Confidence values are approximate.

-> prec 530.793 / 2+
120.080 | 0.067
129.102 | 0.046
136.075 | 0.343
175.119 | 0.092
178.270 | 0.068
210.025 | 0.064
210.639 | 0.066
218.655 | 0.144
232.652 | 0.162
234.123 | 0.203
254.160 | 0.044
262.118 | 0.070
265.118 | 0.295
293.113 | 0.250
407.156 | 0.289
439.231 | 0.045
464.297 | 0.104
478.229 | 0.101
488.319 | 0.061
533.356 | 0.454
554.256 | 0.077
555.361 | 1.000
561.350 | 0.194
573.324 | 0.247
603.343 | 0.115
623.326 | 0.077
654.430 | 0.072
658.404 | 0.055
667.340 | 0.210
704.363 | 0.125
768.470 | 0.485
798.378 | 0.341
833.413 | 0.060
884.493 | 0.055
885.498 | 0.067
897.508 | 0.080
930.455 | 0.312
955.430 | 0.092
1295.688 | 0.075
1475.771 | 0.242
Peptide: YENVPLIGR
Confidence: 0.99
Elemental formula: C48H77N13O14 | Calculated mass: 1059.5713 Da | Explained intensity: 42% | Species: Mus musculus | Neutral mass: 1059.571 Da
Fragment matches: 175.119: y1+, 555.361: y5+, 654.430: y6+, 768.470: y7+, 897.508: y8+, 293.113: b2+, 407.156: b3+, 265.118: a2+, 136.075: immonium Y

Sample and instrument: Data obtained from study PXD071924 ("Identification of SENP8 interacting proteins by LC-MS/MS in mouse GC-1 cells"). Origin (species): Mus musculus. Sample conditions: strain: GC-1 spermatogonial cell line; material: cell lysate; genotype: Flag-SENP8 overexpression; extract: anti-Flag immunoprecipitation, in-gel digest. Digest: trypsin. The experiment used Orbitrap Fusion Lumos as its mass spectrometer. Fragment peaks have been charge-reduced to 1+ wherever their charge could be determined.